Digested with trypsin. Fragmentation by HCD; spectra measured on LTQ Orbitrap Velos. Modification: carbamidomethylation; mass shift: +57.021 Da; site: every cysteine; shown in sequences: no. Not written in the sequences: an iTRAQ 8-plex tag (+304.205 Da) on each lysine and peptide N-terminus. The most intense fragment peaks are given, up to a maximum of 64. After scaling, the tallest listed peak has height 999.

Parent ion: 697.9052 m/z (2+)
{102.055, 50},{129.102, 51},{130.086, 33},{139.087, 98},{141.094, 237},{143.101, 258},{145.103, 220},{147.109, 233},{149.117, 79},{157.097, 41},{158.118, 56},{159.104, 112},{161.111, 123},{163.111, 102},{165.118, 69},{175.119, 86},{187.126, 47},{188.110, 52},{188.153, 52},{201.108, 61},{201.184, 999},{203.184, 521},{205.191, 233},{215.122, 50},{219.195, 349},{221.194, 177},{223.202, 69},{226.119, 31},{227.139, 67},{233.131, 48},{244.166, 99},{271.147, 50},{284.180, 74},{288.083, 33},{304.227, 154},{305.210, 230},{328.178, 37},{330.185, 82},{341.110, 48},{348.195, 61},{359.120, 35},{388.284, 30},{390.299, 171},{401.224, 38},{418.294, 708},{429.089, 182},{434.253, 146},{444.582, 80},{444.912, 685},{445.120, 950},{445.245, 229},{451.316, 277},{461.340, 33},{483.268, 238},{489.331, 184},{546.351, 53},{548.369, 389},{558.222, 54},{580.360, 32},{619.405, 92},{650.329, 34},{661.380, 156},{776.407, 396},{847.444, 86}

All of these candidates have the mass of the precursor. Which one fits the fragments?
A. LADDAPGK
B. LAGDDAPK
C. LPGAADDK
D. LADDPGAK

Final answer: B, LAGDDAPK.

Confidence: near certain, 99%
Fragment assignments: {"y1": 451.316, "y2": 548.369, "y3": 619.405, "b1": 418.294, "b2": 489.331, "b3": 546.351, "b4": 661.380, "b5": 776.407, "b6": 847.444, "a1": 390.299, "a2": 461.340, "int GDD": 288.083, "int AGDD": 359.120, "whole tag": 305.210}